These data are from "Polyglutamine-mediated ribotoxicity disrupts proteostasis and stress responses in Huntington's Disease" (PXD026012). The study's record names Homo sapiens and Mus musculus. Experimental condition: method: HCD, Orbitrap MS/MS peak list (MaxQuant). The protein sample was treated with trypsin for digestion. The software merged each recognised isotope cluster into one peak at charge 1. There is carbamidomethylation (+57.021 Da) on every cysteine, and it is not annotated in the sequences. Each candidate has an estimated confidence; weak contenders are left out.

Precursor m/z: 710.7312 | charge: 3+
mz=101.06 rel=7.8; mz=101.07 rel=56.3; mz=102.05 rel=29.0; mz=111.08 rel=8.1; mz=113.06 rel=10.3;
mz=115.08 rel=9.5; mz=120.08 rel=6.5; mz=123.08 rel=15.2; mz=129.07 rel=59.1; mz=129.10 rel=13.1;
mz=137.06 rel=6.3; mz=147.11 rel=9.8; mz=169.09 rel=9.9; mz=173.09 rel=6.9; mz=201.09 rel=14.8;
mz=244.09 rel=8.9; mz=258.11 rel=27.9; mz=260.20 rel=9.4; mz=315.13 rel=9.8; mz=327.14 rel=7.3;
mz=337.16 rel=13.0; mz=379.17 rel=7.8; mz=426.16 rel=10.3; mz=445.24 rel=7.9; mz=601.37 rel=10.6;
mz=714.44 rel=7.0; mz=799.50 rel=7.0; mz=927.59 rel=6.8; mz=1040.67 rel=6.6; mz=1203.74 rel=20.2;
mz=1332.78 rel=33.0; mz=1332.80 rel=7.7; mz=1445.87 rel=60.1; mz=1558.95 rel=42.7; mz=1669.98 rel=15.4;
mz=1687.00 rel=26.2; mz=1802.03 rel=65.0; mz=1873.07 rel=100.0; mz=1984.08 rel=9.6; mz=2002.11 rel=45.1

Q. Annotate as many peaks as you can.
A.
147.11 y1
260.20 y2
799.50 y7
927.59 y8
1040.67 y9
1203.74 y10
1332.78 y11
1445.87 y12
1558.95 y13
1687.00 y14
1802.03 y15
1873.07 y16
2002.11 y17
129.07 b2
258.11 b3
1984.08 b18
129.10 y1-H2O
1669.98 y14-NH3
426.16 b5-H2O
101.07 a2
173.09 internal AE-CO
201.09 internal AE
244.09 internal DQ
315.13 internal ADQ
102.05 immonium E

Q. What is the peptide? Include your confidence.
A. GAEADQIIEYLKQQVALLK - 99%